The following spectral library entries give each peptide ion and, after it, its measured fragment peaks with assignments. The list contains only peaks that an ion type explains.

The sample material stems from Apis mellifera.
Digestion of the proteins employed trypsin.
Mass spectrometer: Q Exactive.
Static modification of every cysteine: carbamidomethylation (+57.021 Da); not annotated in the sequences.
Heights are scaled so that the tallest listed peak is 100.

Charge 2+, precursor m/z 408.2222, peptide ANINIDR
744.402 : 4 [y(6)]
727.366 : 11 [y(6)-17]
630.360 : 76 [y(5)]
517.272 : 100 [y(4)]
500.246 : 40 [y(4)-17]
413.212 : 4 [b(4)]
403.230 : 42 [y(3)]
386.204 : 3 [y(3)-17]
290.144 : 15 [y(2)]
273.118 : 15 [y(2)-17]
272.137 : 4 [y(2)-18]
186.087 : 55 [b(2)]
175.119 : 89 [y(1)]
158.093 : 15 [a(2)]
112.087 : 5 [imm. R-17]
Probability: 99%

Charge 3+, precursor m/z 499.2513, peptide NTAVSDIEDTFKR
1110.547 : 43 [y(9)]
1023.499 : 27 [y(8)]
908.481 : 36 [y(7)]
795.398 : 100 [y(6)]
777.389 : 14 [y(6)-18]
666.357 : 71 [y(5)]
555.773 : 19 [y(9)^2]
551.327 : 46 [y(4)]
454.743 : 6 [y(7)^2]
276.167 : 7 [y(4)^2]
258.145 : 14 [int AVS]
216.098 : 24 [b(2)]
199.071 : 6 [b(2)-17]
198.087 : 5 [b(2)-18]
175.119 : 51 [y(1)]
171.112 : 15 [int AV]
143.118 : 33 [int AV-28]
120.081 : 61 [imm. F]
Probability: 99%

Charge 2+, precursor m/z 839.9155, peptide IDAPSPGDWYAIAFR
1379.654 : 13 [y(12)]
1282.624 : 25 [y(11)]
1195.587 : 100 [y(10)]
1098.524 : 14 [y(9)]
1041.501 : 4 [y(8)]
926.486 : 26 [y(7)]
740.408 : 19 [y(6)]
577.345 : 13 [y(5)]
506.307 : 5 [y(4)]
456.187 : 2 [int PGDW]
454.190 : 3 [int PSPGD]
393.223 : 9 [y(3)]
322.186 : 2 [y(2)]
300.154 : 3 [b(3)]
270.108 : 8 [int PGD]
256.129 : 2 [int APS]
238.118 : 2 [int APS-18]
229.118 : 12 [b(2)]
201.123 : 6 [a(2)]
185.091 : 6 [int PS]
175.119 : 7 [y(1)]
169.096 : 2 [int AP]
157.097 : 5 [int PS-28]
136.076 : 9 [imm. Y]
120.081 : 7 [imm. F]
Probability: 99%